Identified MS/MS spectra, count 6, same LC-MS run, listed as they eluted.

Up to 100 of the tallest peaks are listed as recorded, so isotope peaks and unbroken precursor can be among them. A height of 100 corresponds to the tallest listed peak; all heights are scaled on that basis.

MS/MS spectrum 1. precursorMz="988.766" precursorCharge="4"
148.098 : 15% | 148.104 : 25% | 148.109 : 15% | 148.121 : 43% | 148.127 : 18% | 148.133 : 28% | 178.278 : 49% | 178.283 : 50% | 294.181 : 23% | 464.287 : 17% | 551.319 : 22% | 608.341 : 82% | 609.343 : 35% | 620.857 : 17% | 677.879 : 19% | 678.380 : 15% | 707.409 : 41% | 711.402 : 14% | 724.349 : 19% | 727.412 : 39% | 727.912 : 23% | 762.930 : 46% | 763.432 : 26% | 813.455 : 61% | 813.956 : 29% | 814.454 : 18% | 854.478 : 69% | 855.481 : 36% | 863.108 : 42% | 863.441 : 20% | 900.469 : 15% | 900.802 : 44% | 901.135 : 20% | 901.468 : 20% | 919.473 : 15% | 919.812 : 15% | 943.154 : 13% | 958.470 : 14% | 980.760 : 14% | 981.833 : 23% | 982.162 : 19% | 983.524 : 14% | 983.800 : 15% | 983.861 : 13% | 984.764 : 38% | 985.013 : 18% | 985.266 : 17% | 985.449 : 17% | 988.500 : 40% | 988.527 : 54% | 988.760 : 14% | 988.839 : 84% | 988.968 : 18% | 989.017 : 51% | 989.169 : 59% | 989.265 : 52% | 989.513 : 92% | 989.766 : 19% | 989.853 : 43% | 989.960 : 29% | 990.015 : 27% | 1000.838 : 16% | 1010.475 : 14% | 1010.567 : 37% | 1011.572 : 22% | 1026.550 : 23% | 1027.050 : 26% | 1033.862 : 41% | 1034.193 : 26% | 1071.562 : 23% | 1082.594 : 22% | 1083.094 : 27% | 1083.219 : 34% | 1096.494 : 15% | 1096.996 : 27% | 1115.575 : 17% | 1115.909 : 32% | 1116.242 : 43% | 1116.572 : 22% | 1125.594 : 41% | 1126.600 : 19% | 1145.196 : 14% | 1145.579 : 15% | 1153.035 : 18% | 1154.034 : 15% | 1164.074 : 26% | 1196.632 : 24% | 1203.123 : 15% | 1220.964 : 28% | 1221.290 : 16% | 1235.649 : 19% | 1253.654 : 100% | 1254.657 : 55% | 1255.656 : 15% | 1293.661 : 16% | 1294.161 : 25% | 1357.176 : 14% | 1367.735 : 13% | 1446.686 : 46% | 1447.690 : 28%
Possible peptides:
  KDGKLPVVNFAAGGVATPADAALM(ox)M(ox)QLGADGVFVGSGIFK (prob. 0.90)
PTMs: oxidation on M24 and oxidation on M25; Share of listed intensity explained: 53%; Cleavages seen: 17 of 39; Species: Bacillus subtilis
Assigned peaks: 294.181 y2 | 464.287 y4 | 551.319 y5 | 608.341 y6 | 707.409 y7 | 854.478 y8 | 1010.567 y10 | 1125.594 y11 | 1196.632 y12 | 1253.654 y13 | 1164.074 y23++ | 620.857 b12++ | 677.879 b14++ | 727.412 b15++ | 762.930 b16++ | 813.455 b17++ | 1082.594 b23++ | 1293.661 b26++ | 900.469 b27+++ | 919.473 b28+++ | 943.154 b29+++ | 1115.575 b34+++ | 1235.649 y13-H2O | 988.760 parent++++ | 609.343 y6 13C | 678.380 b14++ 13C | 727.912 b15++ 13C | 763.432 b16++ 13C | 813.956 b17++ 13C | 814.454 b17++ 13C2 | 855.481 y8 13C | 900.802 b27+++ 13C | 901.135 b27+++ 13C2 | 901.468 b27+++ 13C3 | 919.812 b28+++ 13C | 989.017 parent++++ 13C | 989.265 parent++++ 13C2 | 989.513 parent++++ 13C3 | 1011.572 y10 13C | 1083.094 b23++ 13C | 1115.909 b34+++ 13C | 1116.242 b34+++ 13C2 | 1116.572 b34+++ 13C3 | 1126.600 y11 13C | 1254.657 y13 13C | 1255.656 y13 13C2 | 1294.161 b26++ 13C

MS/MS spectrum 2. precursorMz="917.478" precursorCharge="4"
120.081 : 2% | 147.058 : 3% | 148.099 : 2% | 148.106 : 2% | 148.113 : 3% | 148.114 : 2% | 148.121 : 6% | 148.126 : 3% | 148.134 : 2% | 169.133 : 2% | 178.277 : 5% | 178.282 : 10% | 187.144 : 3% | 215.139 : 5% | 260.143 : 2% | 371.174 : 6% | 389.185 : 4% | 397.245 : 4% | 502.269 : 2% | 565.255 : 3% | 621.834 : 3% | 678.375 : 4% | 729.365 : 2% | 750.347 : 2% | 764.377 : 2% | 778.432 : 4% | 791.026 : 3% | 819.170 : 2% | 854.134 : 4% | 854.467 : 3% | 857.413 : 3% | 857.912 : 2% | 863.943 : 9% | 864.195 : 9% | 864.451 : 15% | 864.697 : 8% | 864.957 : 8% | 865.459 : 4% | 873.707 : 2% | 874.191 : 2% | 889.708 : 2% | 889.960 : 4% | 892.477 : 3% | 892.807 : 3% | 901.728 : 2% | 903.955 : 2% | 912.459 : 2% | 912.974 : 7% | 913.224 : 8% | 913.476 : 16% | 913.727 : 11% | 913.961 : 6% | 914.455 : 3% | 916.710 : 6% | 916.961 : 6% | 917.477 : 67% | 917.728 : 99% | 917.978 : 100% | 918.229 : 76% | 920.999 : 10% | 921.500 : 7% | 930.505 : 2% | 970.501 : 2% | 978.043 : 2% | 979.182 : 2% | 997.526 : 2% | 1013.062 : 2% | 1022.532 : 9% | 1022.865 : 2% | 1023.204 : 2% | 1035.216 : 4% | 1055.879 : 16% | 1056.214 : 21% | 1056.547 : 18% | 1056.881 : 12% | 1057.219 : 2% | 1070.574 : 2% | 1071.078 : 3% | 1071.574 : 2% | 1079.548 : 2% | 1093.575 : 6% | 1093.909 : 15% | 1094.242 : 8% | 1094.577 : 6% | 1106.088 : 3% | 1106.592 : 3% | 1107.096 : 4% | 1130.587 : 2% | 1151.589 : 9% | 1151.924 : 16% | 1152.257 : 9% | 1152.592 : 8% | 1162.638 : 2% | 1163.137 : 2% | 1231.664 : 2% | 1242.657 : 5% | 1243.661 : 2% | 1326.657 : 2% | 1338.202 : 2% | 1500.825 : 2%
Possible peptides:
  LTC[+71.0371]LTEM[+15.9949]LDVHLADALIGDSLIGGAEQRPIWTK (prob. 0.90)
Species: Bacillus subtilis
Assigned peaks: 1242.657 y11 | 621.834 y11++ | 678.375 y12++ | 778.432 y14++ | 864.451 y16++ | 920.999 y17++ | 1013.062 y19++ | 1070.574 y20++ | 1106.088 y21++ | 1162.638 y22++ | 854.134 y24+++ | 1338.202 y25++ | 892.477 y25+++ | 979.182 y27+++ | 1055.879 y29+++ | 1093.575 y30+++ | 1151.589 y31+++ | 863.943 y31++++ | 215.139 b2 | 389.185 b3 | 502.269 b4 | 764.377 b13++ | 857.413 b15++ | 913.961 b16++ | 970.501 b17++ | 371.174 b3-H2O | 187.144 a2 | 912.974 parent-H2O++++ | 913.224 parent-NH3++++ | 917.477 parent++++ | 854.467 y24+++ 13C | 857.912 b15++ 13C | 864.195 y31++++ 13C | 864.957 y16++ 13C | 865.459 y16++ 13C2 | 892.807 y25+++ 13C | 913.476 parent-NH3++++ 13C | 913.727 parent-NH3++++ 13C2 | 914.455 b16++ 13C | 917.728 parent++++ 13C | 917.978 parent++++ 13C2 | 918.229 parent++++ 13C3 | 921.500 y17++ 13C | 1056.214 y29+++ 13C | 1056.547 y29+++ 13C2 | 1056.881 y29+++ 13C3 | 1071.078 y20++ 13C | 1071.574 y20++ 13C2 | 1093.909 y30+++ 13C | 1094.242 y30+++ 13C2 | 1094.577 y30+++ 13C3 | 1106.592 y21++ 13C | 1107.096 y21++ 13C2 | 1151.924 y31+++ 13C | 1152.257 y31+++ 13C2 | 1152.592 y31+++ 13C3 | 1163.137 y22++ 13C | 1243.661 y11 13C

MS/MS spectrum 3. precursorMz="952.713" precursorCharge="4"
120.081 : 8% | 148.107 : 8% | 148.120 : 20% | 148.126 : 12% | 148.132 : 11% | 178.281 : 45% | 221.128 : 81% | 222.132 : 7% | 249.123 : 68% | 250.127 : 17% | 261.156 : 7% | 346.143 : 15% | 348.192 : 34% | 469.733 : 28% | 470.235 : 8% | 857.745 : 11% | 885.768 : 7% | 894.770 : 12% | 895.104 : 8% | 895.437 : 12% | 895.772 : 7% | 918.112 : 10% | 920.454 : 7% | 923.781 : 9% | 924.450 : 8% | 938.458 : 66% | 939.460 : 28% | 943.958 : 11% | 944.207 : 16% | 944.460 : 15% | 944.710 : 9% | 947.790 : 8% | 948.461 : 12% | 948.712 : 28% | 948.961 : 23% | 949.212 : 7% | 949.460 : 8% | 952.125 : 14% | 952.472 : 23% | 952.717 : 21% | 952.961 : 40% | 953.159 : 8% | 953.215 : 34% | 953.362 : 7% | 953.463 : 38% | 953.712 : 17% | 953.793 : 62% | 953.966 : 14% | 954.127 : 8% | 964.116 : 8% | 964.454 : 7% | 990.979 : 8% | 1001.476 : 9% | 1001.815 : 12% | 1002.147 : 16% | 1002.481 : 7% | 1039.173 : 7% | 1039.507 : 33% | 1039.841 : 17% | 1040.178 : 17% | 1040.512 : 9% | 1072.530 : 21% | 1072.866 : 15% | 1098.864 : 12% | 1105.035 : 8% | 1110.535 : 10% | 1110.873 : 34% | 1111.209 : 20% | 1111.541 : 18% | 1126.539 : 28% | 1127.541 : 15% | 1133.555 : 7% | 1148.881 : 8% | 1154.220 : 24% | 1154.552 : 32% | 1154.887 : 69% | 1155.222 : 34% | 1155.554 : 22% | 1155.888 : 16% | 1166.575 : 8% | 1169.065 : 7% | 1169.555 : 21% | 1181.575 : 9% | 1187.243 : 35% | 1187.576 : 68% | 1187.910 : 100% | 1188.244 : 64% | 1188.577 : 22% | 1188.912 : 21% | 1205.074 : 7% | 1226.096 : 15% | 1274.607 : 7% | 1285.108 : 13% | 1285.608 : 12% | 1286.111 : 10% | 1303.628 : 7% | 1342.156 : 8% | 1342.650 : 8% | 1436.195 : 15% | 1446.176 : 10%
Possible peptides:
  TFVMDVLIDDLHFETFRGDGM(ox)IISTPTGSTAYNK (prob. 0.90)
PTMs: oxidation on M21; Share of listed intensity explained: 66%; Cleavages seen: 11 of 33; Species: Bacillus subtilis
Assigned peaks: 261.156 y2 | 938.458 y9 | 469.733 y9++ | 1039.507 y10 | 1126.539 y11 | 1205.074 y22++ | 1001.476 y27+++ | 1039.173 y28+++ | 1110.535 y30+++ | 1154.220 y31+++ | 1187.243 y32+++ | 249.123 b2 | 348.192 b3 | 1285.108 b22++ | 894.770 b23+++ | 923.781 b24+++ | 920.454 y9-H2O | 221.128 a2 | 948.461 parent-NH3++++ | 952.717 parent++++ | 346.143 VMD internal | 120.081 imm F | 222.132 a2 13C | 250.127 b2 13C | 470.235 y9++ 13C | 895.104 b23+++ 13C | 895.437 b23+++ 13C2 | 895.772 b23+++ 13C3 | 939.460 y9 13C | 948.712 parent-NH3++++ 13C | 948.961 parent-NH3++++ 13C2 | 949.212 parent-NH3++++ 13C3 | 952.961 parent++++ 13C | 953.215 parent++++ 13C2 | 953.463 parent++++ 13C3 | 1001.815 y27+++ 13C | 1002.147 y27+++ 13C2 | 1002.481 y27+++ 13C3 | 1040.512 y10 13C | 1110.873 y30+++ 13C | 1111.209 y30+++ 13C2 | 1111.541 y30+++ 13C3 | 1127.541 y11 13C | 1154.552 y31+++ 13C | 1154.887 y31+++ 13C2 | 1155.222 y31+++ 13C3 | 1187.576 y32+++ 13C | 1187.910 y32+++ 13C2 | 1188.244 y32+++ 13C3 | 1285.608 b22++ 13C | 1286.111 b22++ 13C2

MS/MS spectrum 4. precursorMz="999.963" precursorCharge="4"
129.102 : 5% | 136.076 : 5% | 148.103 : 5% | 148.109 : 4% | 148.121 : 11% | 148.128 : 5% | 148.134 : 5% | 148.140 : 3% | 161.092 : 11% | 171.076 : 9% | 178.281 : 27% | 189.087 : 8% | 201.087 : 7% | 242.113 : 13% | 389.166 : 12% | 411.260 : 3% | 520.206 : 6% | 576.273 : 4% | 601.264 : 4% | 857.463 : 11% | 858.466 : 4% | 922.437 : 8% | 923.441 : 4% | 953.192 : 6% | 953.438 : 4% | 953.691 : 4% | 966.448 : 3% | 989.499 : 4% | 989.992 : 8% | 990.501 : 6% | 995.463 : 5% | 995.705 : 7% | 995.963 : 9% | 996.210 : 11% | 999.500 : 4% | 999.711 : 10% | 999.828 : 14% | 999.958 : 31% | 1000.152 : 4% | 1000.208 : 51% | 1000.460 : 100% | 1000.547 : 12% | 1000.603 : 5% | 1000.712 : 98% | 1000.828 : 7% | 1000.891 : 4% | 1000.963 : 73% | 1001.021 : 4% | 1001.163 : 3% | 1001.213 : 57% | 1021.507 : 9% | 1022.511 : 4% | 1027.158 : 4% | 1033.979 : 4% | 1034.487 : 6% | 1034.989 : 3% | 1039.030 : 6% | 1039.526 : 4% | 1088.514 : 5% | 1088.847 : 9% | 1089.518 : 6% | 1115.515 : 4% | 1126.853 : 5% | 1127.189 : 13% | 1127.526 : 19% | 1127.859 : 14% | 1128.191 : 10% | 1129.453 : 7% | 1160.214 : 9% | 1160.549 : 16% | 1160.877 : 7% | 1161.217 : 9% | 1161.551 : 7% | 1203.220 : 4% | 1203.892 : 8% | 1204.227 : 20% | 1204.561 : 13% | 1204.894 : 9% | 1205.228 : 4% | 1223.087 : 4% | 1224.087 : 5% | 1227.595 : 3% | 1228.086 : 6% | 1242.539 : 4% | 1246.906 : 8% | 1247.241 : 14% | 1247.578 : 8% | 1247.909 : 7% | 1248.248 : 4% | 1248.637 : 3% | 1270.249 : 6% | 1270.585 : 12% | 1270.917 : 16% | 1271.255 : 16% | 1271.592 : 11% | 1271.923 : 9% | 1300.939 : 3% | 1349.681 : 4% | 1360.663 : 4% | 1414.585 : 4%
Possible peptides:
  TSAEMVNWYEELVSKYPIISIEDGLDENDWEGHK (prob. 0.90)
PTMs: none; Share of listed intensity explained: 22%; Cleavages seen: 10 of 33; Species: Bacillus subtilis
Assigned peaks: 1129.453 y9 | 1242.539 y10 | 1414.585 y12 | 1033.979 y18++ | 1115.515 y19++ | 1223.087 y21++ | 1126.853 y28+++ | 1270.249 y32+++ | 189.087 b2 | 389.166 b4 | 520.206 b5 | 129.102 y1-H2O | 171.076 b2-H2O | 242.113 b3-H2O | 601.264 b6-H2O | 161.092 a2 | 995.463 parent-H2O++++ | 995.705 parent-NH3++++ | 411.260 PIIS internal | 136.076 imm Y | 995.963 parent-NH3++++ 13C | 996.210 parent-NH3++++ 13C2 | 1034.487 y18++ 13C | 1034.989 y18++ 13C2 | 1127.189 y28+++ 13C | 1127.526 y28+++ 13C2 | 1127.859 y28+++ 13C3 | 1270.585 y32+++ 13C | 1270.917 y32+++ 13C2 | 1271.255 y32+++ 13C3

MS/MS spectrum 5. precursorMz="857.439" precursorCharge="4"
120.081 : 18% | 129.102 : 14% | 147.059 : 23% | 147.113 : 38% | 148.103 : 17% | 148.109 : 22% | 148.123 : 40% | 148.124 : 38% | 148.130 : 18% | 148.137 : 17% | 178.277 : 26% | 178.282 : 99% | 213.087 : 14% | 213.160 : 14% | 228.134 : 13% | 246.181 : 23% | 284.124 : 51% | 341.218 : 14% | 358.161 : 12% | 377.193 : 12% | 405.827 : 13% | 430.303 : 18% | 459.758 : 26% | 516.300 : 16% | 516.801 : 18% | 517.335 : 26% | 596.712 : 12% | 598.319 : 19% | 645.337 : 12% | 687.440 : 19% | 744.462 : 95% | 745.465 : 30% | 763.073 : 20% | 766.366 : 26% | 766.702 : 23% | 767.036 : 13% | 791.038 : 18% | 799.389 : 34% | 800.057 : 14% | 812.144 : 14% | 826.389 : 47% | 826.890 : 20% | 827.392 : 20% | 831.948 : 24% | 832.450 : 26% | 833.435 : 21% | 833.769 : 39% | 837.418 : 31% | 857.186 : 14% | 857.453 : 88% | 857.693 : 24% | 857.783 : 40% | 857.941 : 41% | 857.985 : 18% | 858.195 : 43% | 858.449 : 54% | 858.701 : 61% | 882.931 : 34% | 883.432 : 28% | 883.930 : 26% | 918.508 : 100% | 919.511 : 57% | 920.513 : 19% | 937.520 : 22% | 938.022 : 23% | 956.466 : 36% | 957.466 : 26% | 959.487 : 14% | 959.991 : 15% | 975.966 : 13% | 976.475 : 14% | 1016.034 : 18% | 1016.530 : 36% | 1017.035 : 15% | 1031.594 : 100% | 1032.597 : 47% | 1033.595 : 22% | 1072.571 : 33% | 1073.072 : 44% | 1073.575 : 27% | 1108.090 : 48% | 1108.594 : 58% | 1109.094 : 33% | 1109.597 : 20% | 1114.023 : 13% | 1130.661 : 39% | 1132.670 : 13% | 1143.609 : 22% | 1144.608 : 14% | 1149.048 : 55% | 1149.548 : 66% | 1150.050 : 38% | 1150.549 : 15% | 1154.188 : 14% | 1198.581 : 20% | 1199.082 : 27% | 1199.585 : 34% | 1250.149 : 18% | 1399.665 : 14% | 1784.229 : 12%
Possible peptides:
  AGVLETTFKEETETDLFGEQAVLC[+71.0371]GGLSALVK (prob. 0.90)
Species: Bacillus subtilis
Assigned peaks: 147.113 y1 | 246.181 y2 | 430.303 y4 | 517.335 y5 | 687.440 y7 | 744.462 y8 | 918.508 y9 | 459.758 y9++ | 1031.594 y10 | 516.300 y10++ | 1130.661 y11 | 831.948 y16++ | 228.134 b3 | 341.218 b4 | 826.389 b15++ | 882.931 b16++ | 956.466 b17++ | 1149.048 b21++ | 1198.581 b22++ | 129.102 y1-H2O | 975.966 b18-H2O++ | 120.081 imm F | 516.801 y10++ 13C | 745.465 y8 13C | 826.890 b15++ 13C | 827.392 b15++ 13C2 | 832.450 y16++ 13C | 883.432 b16++ 13C | 883.930 b16++ 13C2 | 919.511 y9 13C | 920.513 y9 13C2 | 976.475 b18-H2O++ 13C | 1032.597 y10 13C | 1033.595 y10 13C2 | 1149.548 b21++ 13C | 1150.050 b21++ 13C2 | 1150.549 b21++ 13C3 | 1199.082 b22++ 13C | 1199.585 b22++ 13C2

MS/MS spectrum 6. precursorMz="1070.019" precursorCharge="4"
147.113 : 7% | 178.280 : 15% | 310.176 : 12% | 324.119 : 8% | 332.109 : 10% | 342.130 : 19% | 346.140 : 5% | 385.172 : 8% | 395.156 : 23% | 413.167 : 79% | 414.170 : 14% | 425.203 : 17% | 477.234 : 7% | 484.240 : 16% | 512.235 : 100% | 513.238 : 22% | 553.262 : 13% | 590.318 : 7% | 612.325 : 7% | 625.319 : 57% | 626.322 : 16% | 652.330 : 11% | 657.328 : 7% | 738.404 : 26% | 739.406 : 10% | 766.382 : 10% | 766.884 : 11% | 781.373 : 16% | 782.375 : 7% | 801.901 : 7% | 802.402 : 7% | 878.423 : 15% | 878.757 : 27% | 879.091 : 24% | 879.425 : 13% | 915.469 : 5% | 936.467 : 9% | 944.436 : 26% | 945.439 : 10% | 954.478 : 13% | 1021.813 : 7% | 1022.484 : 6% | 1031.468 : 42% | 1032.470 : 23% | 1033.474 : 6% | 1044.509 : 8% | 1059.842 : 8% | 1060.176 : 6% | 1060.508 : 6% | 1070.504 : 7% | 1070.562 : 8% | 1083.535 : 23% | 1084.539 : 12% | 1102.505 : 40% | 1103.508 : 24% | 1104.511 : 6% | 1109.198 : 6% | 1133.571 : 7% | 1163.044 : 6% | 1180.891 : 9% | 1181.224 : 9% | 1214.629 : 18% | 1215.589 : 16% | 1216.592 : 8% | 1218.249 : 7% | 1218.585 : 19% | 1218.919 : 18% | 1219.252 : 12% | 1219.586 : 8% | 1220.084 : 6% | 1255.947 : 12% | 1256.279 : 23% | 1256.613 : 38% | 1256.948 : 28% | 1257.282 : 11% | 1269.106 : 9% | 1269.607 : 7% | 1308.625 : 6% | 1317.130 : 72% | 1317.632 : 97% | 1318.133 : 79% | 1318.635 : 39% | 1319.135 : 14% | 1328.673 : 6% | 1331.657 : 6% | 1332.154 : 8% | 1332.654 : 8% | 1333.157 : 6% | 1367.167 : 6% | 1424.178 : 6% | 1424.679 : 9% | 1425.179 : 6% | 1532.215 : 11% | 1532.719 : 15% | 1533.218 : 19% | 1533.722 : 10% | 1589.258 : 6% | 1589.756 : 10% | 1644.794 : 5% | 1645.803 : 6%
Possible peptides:
  [-17.0265]-QETAVLLDTFISEDVPPADAAHALAESC[+71.0371]LLASYEVQDYK (prob. 0.90)
Species: Bacillus subtilis
Assigned peaks: 147.113 y1 | 310.176 y2 | 425.203 y3 | 553.262 y4 | 652.330 y5 | 781.373 y6 | 944.436 y7 | 1031.468 y8 | 1102.505 y9 | 1215.589 y10 | 1328.673 y11 | 1317.130 y24++ | 878.423 y24+++ | 1424.178 y26++ | 1532.215 y28++ | 1021.813 y28+++ | 1218.249 y33+++ | 1255.947 y34+++ | 342.130 b3 | 413.167 b4 | 512.235 b5 | 625.319 b6 | 738.404 b7 | 954.478 b9 | 1214.629 b11 | 1644.794 b15 | 1308.625 y24-NH3++ | 324.119 b3-H2O | 395.156 b4-H2O | 936.467 b9-H2O | 1083.535 b10-H2O | 385.172 a4 | 484.240 a5 | 332.109 SED internal | 477.234 LDTF internal | 414.170 b4 13C | 513.238 b5 13C | 626.322 b6 13C | 739.406 b7 13C | 782.375 y6 13C | 878.757 y24+++ 13C | 879.091 y24+++ 13C2 | 879.425 y24+++ 13C3 | 945.439 y7 13C | 1032.470 y8 13C | 1033.474 y8 13C2 | 1084.539 b10-H2O 13C | 1103.508 y9 13C | 1104.511 y9 13C2 | 1216.592 y10 13C | 1218.585 y33+++ 13C | 1218.919 y33+++ 13C2 | 1219.252 y33+++ 13C3 | 1256.279 y34+++ 13C | 1256.613 y34+++ 13C2 | 1256.948 y34+++ 13C3 | 1317.632 y24++ 13C | 1318.133 y24++ 13C2 | 1318.635 y24++ 13C3 | 1424.679 y26++ 13C | 1425.179 y26++ 13C2 | 1532.719 y28++ 13C | 1533.218 y28++ 13C2 | 1533.722 y28++ 13C3 | 1645.803 b15 13C

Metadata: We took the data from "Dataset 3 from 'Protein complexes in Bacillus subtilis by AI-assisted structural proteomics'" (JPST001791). The analysed material came from Bacillus subtilis subsp. subtilis str. 168. In-cell crosslinking mass spectrometry with the cleavable crosslinker DSSO was used to map protein-protein interactions in Bacillus subtilis. For this dataset the soluble proteome of crosslinked cells was separated by protein size exclusion chromatography into pools, each digested, with crosslinked peptides enriched and fractionated by cation exchange and peptide size exclusion chromatography before LC-MS; results were used to validate AlphaFold-Multimer models. Conditions of this sample: strain: 168; material: cells, soluble proteome; treatment: in-cell crosslinking with DSSO; extract: crosslinked peptides enriched by cation exchange and size exclusion chromatography. Peptides were generated by digestion with trypsin. Spectra from Orbitrap Fusion Lumos.